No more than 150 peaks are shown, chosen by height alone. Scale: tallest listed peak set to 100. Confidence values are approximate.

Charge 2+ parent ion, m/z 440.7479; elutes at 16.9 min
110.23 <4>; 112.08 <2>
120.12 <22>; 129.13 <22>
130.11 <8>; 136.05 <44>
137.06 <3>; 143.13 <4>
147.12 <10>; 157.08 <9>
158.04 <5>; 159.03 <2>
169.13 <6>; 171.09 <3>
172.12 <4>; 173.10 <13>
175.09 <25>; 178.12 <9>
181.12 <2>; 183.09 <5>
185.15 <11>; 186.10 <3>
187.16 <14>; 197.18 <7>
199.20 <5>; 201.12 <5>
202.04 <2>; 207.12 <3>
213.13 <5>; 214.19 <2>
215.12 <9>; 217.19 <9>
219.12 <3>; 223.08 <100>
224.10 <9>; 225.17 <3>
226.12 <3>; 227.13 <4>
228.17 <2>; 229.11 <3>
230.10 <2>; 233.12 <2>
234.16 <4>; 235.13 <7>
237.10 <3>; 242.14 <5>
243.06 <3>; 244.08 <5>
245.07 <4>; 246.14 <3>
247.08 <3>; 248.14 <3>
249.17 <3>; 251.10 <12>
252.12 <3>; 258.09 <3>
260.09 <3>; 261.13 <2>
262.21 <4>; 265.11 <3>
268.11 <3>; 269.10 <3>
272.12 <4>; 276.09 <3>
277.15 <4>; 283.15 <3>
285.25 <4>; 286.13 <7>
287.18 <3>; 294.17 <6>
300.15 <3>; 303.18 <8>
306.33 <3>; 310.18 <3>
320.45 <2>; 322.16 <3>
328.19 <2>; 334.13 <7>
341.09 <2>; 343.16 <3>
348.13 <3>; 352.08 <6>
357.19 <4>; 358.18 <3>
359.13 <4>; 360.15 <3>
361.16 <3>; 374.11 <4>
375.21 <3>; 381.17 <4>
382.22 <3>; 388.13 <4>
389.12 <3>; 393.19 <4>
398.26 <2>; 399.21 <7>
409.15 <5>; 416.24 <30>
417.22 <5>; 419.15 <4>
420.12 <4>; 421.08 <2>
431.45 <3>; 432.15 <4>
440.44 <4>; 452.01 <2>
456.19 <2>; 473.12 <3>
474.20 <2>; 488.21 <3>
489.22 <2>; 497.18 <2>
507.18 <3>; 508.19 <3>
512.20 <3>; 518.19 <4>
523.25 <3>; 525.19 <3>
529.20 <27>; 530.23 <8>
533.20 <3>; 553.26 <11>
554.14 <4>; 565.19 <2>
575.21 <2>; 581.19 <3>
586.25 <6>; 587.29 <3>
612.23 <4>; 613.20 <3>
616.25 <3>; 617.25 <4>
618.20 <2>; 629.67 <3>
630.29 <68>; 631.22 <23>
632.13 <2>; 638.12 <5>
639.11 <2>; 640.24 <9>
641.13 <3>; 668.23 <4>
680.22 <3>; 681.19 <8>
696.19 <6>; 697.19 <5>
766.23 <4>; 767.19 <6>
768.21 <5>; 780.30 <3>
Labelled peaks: 175.09 (y_1 +R), 303.18 (y_2 +Q), 416.24 (y_3 +L), 529.20 (y_4 +L), 630.29 (y_5 +T), 251.10 (b_2 +SY), 352.08 (b_3 +T), 157.08 (y_1-18), 334.13 (b_3-18), 223.08 (a_2), 136.05 (immonium Y), 417.22 (y_3 isotope), 530.23 (y_4 isotope), 631.22 (y_5 isotope)
Peptide call: SYTLLQR
P(correct): 99%
PTMs: none; Formula: C39H65N11O12; Calculated mass: 879.4814 Da; Precursor mass error: -0.2 ppm; Intensity explained: 39%; Taxon: Drosophila melanogaster; Measured neutral mass: 879.481 Da; Residues the ladder does not order: S1-Y2

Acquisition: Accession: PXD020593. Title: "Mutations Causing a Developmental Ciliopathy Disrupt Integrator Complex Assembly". The study's record names Drosophila melanogaster and Homo sapiens. The study identifies INTS13 germline variants in families with an oral-facial-digital ciliopathy and tests how they affect Integrator complex assembly. These runs are affinity pull-downs from nuclear extracts of S2 cells expressing tagged wild-type INTS13, the two patient-derived INTS13 variants, or INTS15, compared with control pull-downs, to identify co-purifying Integrator subunits. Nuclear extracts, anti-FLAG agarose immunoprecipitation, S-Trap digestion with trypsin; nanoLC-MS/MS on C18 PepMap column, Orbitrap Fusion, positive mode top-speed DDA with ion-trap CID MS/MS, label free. Experimental condition: strain: S2. Enzymatic digestion was performed using trypsin. Source instrument: Orbitrap Fusion. Fragment masses are of low resolution, good to about 0.5 m/z.